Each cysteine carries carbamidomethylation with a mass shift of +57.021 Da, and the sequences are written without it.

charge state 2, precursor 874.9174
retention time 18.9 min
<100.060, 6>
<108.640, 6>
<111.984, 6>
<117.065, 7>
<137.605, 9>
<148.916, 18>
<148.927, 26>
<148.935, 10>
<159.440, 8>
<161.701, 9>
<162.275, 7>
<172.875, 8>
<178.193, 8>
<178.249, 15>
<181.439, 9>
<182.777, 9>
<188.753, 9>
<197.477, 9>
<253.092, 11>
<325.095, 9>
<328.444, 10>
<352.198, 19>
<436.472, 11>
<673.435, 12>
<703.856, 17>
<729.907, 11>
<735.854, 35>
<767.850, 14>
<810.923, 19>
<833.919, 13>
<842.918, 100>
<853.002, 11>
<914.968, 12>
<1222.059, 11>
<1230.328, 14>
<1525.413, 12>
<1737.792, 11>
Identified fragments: 352.198 -> b3 | 673.435 -> y5 | 735.854 -> y12-CH4SO²⁺ | 767.850 -> y12²⁺ | 842.918 -> parent-CH4SO²⁺
Possible identities:
#1 TIHDM(+15.99)M(+15.99)AEDKELRK (confidence 0.60)
Observed mass: 1747.820 Da

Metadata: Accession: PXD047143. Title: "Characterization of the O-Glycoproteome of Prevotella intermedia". organism=Prevotella intermedia ATCC 25611 = DSM 20706. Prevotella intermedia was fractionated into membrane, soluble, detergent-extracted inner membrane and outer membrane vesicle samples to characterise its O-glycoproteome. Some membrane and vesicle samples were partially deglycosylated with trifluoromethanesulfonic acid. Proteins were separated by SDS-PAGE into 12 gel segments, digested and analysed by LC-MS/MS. The protease used was trypsin. Spectrometer: Orbitrap Fusion Lumos.